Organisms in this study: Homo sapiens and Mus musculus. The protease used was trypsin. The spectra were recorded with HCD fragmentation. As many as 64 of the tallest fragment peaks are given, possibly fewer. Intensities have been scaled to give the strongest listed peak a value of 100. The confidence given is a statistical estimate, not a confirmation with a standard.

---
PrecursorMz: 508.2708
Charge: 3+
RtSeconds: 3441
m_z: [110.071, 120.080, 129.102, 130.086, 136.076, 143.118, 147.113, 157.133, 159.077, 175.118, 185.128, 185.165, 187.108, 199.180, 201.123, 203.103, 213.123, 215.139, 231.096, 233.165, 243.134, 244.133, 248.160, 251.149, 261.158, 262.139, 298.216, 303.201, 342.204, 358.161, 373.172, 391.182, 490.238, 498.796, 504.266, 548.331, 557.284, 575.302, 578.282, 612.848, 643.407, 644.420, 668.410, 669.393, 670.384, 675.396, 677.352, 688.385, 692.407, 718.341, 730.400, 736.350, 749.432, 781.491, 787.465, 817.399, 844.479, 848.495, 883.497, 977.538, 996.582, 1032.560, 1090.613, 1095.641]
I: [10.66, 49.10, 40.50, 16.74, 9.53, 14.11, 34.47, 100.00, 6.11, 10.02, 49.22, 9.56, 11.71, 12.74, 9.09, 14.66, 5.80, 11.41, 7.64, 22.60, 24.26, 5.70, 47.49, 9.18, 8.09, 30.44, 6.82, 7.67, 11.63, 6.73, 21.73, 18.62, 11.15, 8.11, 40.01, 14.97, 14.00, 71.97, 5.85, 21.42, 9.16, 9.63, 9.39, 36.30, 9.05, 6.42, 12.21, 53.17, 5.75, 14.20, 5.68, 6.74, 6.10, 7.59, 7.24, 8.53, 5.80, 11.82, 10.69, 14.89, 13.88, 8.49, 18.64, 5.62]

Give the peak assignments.
147.113 -> y_1 | 262.139 -> y_2 | 391.182 -> y_3 | 504.266 -> y_4 | 575.302 -> y_5 | 688.385 -> y_6 | 787.465 -> y_7 | 844.479 -> y_8 | 1032.560 -> y_10 | 261.158 -> b_2 | 578.282 -> b_5 | 736.350 -> b_7 | 129.102 -> y_1-H2O | 130.086 -> y_1-NH3 | 244.133 -> y_2-H2O | 373.172 -> y_3-H2O | 670.384 -> y_6-H2O | 718.341 -> b_7-H2O | 817.399 -> b_8-H2O | 233.165 -> a_2 | 157.133 -> int. LA-CO | 159.077 -> int. TG | 185.128 -> int. LA | 203.103 -> int. TE-CO | 215.139 -> int. LE-CO | 231.096 -> int. TE | 243.134 -> int. LE | 358.161 -> int. LED | 120.080 -> imm(F)

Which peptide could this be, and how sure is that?
* LFTESTGVLALEDK (prob. 99%)

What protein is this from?
Calcium-dependent secretion activator 1 (CADPS, Q9ULU8, Homo sapiens), residues 462 to 475; number of other genes with the same peptide: 3.

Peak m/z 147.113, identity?
m/z 147.113 is identified as y_1, representing the last residue (K), charge 1+.